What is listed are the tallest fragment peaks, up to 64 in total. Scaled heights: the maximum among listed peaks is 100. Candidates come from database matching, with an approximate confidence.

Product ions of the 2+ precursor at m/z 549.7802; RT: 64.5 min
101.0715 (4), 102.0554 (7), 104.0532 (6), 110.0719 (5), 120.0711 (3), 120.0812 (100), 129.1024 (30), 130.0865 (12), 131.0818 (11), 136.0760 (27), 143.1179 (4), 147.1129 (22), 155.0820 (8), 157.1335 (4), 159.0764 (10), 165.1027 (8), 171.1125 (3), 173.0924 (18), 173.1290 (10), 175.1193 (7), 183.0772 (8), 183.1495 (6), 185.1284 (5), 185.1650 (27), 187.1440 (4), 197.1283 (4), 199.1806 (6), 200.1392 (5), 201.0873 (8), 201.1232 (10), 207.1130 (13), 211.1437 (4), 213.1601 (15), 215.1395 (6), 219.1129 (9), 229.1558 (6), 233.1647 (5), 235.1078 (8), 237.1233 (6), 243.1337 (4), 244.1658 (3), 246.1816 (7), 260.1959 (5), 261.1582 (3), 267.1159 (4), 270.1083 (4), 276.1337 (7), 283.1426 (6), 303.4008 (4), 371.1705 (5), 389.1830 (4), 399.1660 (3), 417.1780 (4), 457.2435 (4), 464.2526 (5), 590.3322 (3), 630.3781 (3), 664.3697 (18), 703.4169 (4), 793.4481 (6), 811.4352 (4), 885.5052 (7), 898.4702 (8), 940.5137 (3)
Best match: EASFLSSMVK
Confidence: confident
Other contenders: none found
Modified residues: none
Monoisotopic mass: 1097.5427 Da
Bonds covered: 6 of 9
Observed mass: 1097.546 Da
Assigned peaks: 120.0812 is immonium F | 129.1024 is y1-H2O | 147.1129 is y1 | 664.3697 is y6 | 173.0924 is a2 | 207.1130 is int SF-CO | 130.0865 is y1-NH3 | 131.0818 is int AS-CO | 173.1290 is int LS-CO | 159.0764 is int AS | 201.1232 is int LS | 235.1078 is int SF | 898.4702 is y8 | 201.0873 is b2 | 183.0772 is b2-H2O | 246.1816 is y2 | 102.0554 is a1 | 104.0532 is immonium M | 229.1558 is y2-NH3 | 464.2526 is y4 | 233.1647 is int FL-CO | 270.1083 is b3-H2O | 811.4352 is y7 | 417.1780 is b4-H2O | 261.1582 is int FL

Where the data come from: The study covers Homo sapiens and Mus musculus. Digestion protease: trypsin. Fragmentation = HCD.